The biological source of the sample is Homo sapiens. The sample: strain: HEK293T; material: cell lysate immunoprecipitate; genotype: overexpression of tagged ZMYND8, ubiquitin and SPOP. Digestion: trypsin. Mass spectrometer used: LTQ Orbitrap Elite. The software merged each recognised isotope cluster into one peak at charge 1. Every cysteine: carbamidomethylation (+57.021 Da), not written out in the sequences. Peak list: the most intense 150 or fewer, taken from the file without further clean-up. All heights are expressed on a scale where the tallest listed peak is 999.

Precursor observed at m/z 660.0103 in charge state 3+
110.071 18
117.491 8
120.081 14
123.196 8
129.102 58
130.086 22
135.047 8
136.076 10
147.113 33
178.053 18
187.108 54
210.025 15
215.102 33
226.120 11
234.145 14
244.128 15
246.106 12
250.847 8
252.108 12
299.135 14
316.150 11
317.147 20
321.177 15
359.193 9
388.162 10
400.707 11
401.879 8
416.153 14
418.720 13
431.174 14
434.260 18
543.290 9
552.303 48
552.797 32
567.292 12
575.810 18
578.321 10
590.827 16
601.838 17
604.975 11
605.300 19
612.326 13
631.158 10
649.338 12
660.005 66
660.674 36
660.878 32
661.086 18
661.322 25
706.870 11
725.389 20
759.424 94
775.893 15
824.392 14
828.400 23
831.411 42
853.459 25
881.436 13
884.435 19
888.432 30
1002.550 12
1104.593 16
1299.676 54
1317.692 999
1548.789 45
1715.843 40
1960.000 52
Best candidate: SGTAIHNFPTVQHQELAK
P(correct): 0.90
Theoretical neutral mass: 1977.0068 Da
Precursor error: +1.1 ppm
Bond coverage: 10 of 17
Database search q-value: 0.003
From protein: Protein PRRC2C (PRRC2C, Q9Y520)
Residues: 2486-2503
Species: Homo sapiens
Precursor neutral mass: 1977.009 Da
Cleavage: one end was not made by the enzyme
Annotated peaks: 110.071 imm(H) | 120.081 imm(F) | 129.102 y1-H2O | 130.086 y1-NH3 | 147.113 y1 | 246.106 b3 | 299.135 b4-H2O | 317.147 b4 | 418.720 y7-NH3 2+ | 567.292 b6 | 575.810 y10 2+ | 649.338 y11 2+ | 660.005 p 3+ | 725.389 y6 | 824.392 b15 2+ | 828.400 b8 | 853.459 y7 | 1548.789 y13